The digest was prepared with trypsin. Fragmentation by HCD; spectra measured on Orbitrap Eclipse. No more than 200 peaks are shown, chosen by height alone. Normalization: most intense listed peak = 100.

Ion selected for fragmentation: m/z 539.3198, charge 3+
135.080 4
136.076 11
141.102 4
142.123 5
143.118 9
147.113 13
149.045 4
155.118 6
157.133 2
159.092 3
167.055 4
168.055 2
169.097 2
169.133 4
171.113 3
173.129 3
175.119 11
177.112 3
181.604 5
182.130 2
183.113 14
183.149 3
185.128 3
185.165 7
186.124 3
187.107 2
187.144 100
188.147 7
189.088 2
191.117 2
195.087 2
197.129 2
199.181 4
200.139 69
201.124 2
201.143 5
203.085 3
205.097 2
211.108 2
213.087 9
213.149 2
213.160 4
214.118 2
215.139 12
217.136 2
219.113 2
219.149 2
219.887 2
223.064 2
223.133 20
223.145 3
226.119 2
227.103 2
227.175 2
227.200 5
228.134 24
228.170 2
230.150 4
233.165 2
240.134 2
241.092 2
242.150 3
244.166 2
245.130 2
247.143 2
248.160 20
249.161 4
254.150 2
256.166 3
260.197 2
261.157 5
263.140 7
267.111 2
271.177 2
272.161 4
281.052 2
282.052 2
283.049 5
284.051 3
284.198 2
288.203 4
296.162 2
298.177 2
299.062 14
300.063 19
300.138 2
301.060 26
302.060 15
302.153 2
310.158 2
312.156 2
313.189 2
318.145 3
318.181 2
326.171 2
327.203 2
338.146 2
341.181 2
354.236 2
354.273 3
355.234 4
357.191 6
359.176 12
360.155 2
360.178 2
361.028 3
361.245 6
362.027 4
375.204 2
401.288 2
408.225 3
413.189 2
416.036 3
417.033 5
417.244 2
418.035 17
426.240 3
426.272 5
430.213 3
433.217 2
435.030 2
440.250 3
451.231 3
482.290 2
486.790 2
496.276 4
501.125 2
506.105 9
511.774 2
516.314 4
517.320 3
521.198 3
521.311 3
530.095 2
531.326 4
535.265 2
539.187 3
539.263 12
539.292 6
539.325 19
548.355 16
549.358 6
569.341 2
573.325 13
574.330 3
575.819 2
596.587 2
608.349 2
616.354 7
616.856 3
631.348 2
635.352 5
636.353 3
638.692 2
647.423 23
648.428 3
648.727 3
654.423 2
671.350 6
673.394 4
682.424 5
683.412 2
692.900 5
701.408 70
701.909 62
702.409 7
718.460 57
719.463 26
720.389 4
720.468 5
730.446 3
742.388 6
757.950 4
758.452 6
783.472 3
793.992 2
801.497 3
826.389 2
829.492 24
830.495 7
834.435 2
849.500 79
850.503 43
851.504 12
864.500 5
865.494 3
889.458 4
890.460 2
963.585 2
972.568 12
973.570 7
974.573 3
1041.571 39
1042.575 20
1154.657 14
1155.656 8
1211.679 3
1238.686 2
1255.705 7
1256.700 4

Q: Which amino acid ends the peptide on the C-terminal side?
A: K, lysine.

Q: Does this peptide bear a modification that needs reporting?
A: No.

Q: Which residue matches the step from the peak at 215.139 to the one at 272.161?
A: The separation is 57.022, consistent with glycine (G) at residue mass 57.021.

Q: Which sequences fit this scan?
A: TIGLLRELFPDITK
Estimated probability: 99%

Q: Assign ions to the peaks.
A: y1 = 147.113; y2 = 248.160; y3 = 361.245; y5 = 573.325; y6 = 720.389; y7++ = 417.244; y10++ = 616.354; y12++ = 701.408; y13++ = 757.950; b2 = 215.139; b3 = 272.161; b6 = 654.423; b7 = 783.472; b11 = 1255.705; y2-H2O = 230.150; y12-NH3++ = 692.900; b2-H2O = 197.129; b3-H2O = 254.150; b11-NH3 = 1238.686; a2 = 187.144; a3 = 244.166; int(IGL) = 284.198; int(PDI) = 326.171; int(FPD) = 360.155; a2 M+1 = 188.147; y5 M+1 = 574.330; y10++ M+1 = 616.856; y12++ M+1 = 701.909; y12++ M+2 = 702.409; y13++ M+1 = 758.452; b11 M+1 = 1256.700
Likely co-fragmented peptide: NLMAVFLLR (2+), giving y1 = 175.119; b2 = 228.134; y2 = 288.203; b3 = 359.176; y3 = 401.288; b4 = 430.213; y4 = 548.355; y5 = 647.423; y6 = 718.460; y7 = 849.500